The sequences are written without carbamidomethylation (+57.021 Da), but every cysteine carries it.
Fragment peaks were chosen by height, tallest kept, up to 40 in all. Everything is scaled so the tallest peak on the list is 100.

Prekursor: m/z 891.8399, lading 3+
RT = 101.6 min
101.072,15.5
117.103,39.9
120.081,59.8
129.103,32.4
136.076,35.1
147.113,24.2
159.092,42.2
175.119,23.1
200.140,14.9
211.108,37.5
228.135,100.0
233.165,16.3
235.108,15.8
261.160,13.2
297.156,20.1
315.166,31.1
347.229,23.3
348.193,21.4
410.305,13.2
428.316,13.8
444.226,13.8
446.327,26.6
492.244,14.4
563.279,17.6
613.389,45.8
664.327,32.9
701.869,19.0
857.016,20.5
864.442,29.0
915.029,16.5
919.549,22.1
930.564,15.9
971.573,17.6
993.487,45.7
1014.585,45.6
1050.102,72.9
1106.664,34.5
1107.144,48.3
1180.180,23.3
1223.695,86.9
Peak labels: y1 +K at 147.113 | y3 +SI at 347.229 | y8 at 930.564 | y15++ at 857.016 | y18++ +SLD at 1014.585 | y19++ +A at 1050.102 | y21++ +FL at 1180.180 | y22++ +S at 1223.695 | b2 +VQ at 228.135 | b3 +S at 315.166 | y1-H2O at 129.103 | b2-NH3 at 211.108 | b3-H2O at 297.156 | b4-H2O at 444.226 | a2 at 200.140 | internal FL-CO at 233.165 | internal SF at 235.108 | internal FL at 261.160 | internal SFL at 348.193 | Imm-Q at 101.072 | Imm-F at 120.081
ID: VQSFLASLDGEKLELLKNDLISIK
How sure: 0.90
PTMs: none; Elemental formula: C121H205N29O38; Calculated mass: 2672.5000 Da; Bond coverage: 8 of 23; Species: Homo sapiens; Measured neutral mass: 2672.498 Da; Order taken from the database: V1-Q2, F4-L5, S7-D9, G10-L16, K17-I21, S22-I23

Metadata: The sample analysed here came from Homo sapiens. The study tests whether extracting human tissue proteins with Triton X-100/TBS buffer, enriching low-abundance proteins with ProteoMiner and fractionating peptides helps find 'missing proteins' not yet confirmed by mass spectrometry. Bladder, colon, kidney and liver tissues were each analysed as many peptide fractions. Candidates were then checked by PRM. Conditions of this sample: material: bladder tissue; method: LC-MS/MS, Q Exactive HF. Enzyme: trypsin. The technique used to fragment the peptides was HCD.